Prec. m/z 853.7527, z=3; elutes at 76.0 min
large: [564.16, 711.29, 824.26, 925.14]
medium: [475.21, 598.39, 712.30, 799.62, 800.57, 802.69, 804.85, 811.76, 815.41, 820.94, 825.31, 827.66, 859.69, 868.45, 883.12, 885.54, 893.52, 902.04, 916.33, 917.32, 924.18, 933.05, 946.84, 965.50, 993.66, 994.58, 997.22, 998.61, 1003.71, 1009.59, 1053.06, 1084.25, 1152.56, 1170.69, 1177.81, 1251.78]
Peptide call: NSLLGIEGAN(deam)SIFTGFLLFPDM(ox)DA (60%) / N(deam)SLLGIEGANSIFTGFLLFPDM(ox)DA (20%) / another sequence or form (20%)
Identified fragments under the best match: 564.16: y5, 598.39: b6, 711.29: y6, 712.30: y6 13C, 811.76: b16(2+), 824.26: y7, 825.31: y7 13C, 859.69: b17-18(2+), 868.45: b17(2+), 925.14: b18(2+), 998.61: b19(2+), 1084.25: y9, 1152.56: b12-18, 1170.69: b12

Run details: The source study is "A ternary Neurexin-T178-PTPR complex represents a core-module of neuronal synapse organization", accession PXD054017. The study's record names Mus musculus and Rattus norvegicus. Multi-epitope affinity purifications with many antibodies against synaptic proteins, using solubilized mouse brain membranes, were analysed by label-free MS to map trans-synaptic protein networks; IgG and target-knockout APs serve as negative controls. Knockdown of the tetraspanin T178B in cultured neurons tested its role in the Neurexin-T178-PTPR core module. The sample: material: brain membrane fraction; genotype: HA-NLGN1 knock-in; treatment: affinity purification with anti-HA-NLGN1; method: Orbitrap Elite, CID top10. Proteins were subjected to digestion with trypsin. The fragment scans are low resolution (about ±0.5 m/z).